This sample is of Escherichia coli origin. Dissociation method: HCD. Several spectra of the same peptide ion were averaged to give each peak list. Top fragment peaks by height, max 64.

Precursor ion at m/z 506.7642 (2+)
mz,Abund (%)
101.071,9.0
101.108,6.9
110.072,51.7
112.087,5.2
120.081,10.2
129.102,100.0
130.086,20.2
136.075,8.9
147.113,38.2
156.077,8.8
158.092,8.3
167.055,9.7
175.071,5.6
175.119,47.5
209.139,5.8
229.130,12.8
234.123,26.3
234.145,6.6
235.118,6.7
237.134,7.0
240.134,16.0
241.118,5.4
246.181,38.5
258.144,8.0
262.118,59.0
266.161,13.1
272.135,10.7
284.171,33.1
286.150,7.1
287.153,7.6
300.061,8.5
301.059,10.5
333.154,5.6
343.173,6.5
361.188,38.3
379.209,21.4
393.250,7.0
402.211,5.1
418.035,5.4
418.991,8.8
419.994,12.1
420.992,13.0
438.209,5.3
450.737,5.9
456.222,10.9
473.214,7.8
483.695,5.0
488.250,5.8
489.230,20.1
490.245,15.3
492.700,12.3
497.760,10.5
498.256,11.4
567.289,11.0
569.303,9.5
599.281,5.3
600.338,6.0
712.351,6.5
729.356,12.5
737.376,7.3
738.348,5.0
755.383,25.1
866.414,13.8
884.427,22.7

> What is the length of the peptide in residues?
Number of residues: 8.

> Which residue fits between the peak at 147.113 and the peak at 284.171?
A gap of 137.058 fits histidine (H), residue mass 137.059.

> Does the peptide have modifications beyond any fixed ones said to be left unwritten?
The answer is no.

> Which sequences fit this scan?
* KEWLGDHK (0.99)

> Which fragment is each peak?
a1 101.108; immonium H 110.072; y1-H2O 129.102; y1-NH3 130.086; y1 147.113; b2-H2O 240.134; b2-NH3 241.118; b2 258.144; y2-H2O 266.161; y2 284.171; y4-H2O 438.209; y4 456.222; p-H2O^2+ 497.760; p-H2O^2+ 13C 498.256; y5 569.303; b6 729.356; y6-H2O 737.376; y6 755.383; b7 866.414; y7 884.427